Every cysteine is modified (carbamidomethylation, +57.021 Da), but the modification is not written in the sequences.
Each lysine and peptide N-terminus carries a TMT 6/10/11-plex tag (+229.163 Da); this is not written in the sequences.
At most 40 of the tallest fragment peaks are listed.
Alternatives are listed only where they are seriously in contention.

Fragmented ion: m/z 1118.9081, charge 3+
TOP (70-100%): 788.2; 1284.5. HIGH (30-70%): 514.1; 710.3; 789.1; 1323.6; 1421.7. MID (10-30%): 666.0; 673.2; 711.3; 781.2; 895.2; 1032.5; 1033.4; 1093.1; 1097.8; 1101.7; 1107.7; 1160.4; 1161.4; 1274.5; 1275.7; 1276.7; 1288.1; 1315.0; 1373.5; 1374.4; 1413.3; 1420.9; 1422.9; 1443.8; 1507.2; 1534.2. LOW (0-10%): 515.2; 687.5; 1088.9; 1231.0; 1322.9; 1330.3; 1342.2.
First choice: ICGLDPSSTLGIYFEVVNQHNAPVPQGGR (prob. 0.99)
Chemical formula: C145[13C]4H233N40[15N]O45S | Theoretical neutral mass: 3353.7029 Da | Precursor mass error: -0.1 ppm | Share of listed intensity explained: 69% | Backbone bonds with an ion: 11 of 28 | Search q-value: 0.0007 | Observed mass: 3353.702 Da | Order not fixed by the main ion series: C2-L4, P6-I12, Y13-V16, N18-H20, P23-V24, P25-Q26, G27-R29
Annotated peaks:
514.1 y5
515.2 y5 iso1
673.2 b4
710.3 y7
711.3 y7 iso1
781.2 y8
788.2 b5
789.1 b5 iso1
895.2 y9
1088.9 b18-18^2+ or y20-18^2+
1097.8 y20^2+ or b18^2+
1160.4 y11 or b9
1231.0 b20^2+
1274.5 y12
1284.5 y24^2+
1288.1 b21^2+
1323.6 b22^2+
1373.5 y13
1374.4 y13 iso1
1420.9 b24^2+
1443.8 b12
1507.2 y28^2+
1534.2 b26^2+

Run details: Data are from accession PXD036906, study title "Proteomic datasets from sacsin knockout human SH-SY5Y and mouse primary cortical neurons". The sample was sourced from Mus musculus. The protease used was trypsin. For these spectra the fragmentation method was CID. Expect fragment mass errors of up to 0.5 m/z.